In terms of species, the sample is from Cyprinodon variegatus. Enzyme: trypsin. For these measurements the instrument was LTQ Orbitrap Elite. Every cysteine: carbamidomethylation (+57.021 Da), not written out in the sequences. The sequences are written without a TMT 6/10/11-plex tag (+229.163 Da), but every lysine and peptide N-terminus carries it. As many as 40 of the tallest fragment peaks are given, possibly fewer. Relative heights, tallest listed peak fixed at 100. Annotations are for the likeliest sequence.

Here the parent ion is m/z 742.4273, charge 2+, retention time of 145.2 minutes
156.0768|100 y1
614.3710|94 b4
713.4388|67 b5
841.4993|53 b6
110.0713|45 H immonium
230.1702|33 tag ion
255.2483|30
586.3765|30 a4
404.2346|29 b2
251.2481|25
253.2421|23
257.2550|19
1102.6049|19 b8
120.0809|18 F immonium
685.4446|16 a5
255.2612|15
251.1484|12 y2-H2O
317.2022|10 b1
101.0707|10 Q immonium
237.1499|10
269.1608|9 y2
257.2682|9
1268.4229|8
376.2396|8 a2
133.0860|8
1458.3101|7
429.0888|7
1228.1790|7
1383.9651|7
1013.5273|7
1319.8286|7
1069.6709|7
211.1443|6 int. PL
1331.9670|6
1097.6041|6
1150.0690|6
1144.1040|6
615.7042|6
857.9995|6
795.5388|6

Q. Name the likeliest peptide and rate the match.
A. SSPLVQFNLLH
Probability: 99%

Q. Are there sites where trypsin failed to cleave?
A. No missed cleavages.

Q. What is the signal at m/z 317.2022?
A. The ion b1 accounts for m/z 317.2022: the first residue (S), charge 1+.

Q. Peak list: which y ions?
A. y1 and y2.